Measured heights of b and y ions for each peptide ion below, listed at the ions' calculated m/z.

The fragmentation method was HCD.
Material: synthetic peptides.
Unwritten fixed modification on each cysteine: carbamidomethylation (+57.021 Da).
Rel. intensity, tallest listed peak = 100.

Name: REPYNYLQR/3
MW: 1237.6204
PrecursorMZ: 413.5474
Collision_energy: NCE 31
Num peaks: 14
175.1190 36 y1
208.6344 2 y3^2+
286.1510 98 b2
290.1661 2 y4^2+
303.1775 100 y2
330.6586 2 b5^2+
383.2037 69 b3
412.1903 2 b6^2+
416.2616 83 y3
546.2671 64 b4
579.3250 55 y4
660.3100 74 b5
693.3679 26 y5
823.3734 9 b6

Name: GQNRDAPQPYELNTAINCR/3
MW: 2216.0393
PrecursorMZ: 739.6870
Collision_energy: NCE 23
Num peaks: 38
175.1190 2 y1
186.0873 2 b2
335.1496 6 y2
367.6843 1 y6^2+
370.1777 7 b7^2+
424.7058 2 y7^2+
434.2070 33 b8^2+
449.1925 28 y3
481.2478 4 y8^2+
482.7334 14 b9^2+
545.7691 2 y9^2+
562.2766 31 y4
564.2651 25 b10^2+
571.2583 2 b5
628.7864 55 b11^2+
633.3137 36 y5
642.2954 24 b6
675.8271 79 y11^2+
685.3284 42 b12^2+
734.3614 100 y6
739.3482 42 b7
739.8564 22 y12^2+
742.3499 18 b13^2+
788.3828 9 y13^2+
792.8737 25 b14^2+
828.3923 16 b15^2+
848.4043 49 y7
867.4067 91 b8
884.9343 9 b16^2+
941.9557 2 b17^2+
961.4884 22 y8
1016.4869 2 y17^2+
1090.5310 16 y9
1127.5228 5 b10
1253.5942 4 y10
1256.5654 7 b11
1350.6471 15 y11
1369.6495 3 b12

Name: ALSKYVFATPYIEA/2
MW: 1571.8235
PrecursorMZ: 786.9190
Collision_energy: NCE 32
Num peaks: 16
185.1284 25 b2
219.0975 26 y2
332.1816 26 y3
400.2554 11 b4
491.2738 10 b9^2+
539.8002 7 b10^2+
563.3188 23 b5
592.2977 74 y5
621.3319 8 b11^2+
662.3872 46 b6
693.3454 23 y6
751.4005 7 y13^2+
809.4556 28 b7
880.4927 31 b8
981.5404 100 b9
1241.6565 44 b11

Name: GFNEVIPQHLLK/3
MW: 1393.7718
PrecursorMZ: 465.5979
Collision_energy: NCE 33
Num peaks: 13
147.1128 10 y1
205.0972 18 b2
260.1969 6 y2
319.1401 4 b3
368.2292 58 y6^2+
373.2809 4 y3
424.7713 11 y7^2+
448.1827 3 b4
510.3398 17 y4
638.3984 6 y5
735.4512 100 y6
848.5353 18 y7
947.6036 8 y8

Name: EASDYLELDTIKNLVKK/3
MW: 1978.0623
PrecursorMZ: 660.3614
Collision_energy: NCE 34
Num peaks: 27
147.1128 54 y1
201.0870 36 b2
275.2078 73 y2
288.1190 3 b3
365.2527 2 y6^2+
374.2762 16 y3
403.1460 4 b4
421.7947 2 y7^2+
472.3186 17 y8^2+
487.3603 6 y4
529.8320 23 y9^2+
566.2093 1 b5
586.3741 57 y10^2+
601.4032 22 y5
650.8954 95 y11^2+
707.4374 100 y12^2+
729.4981 27 y6
788.9691 45 y13^2+
842.5822 11 y7
846.4825 20 y14^2+
889.9985 27 y15^2+
925.5171 4 y16^2+
943.6299 18 y8
1058.6569 29 y9
1171.7408 22 y10
1300.7834 18 y11
1413.8676 2 y12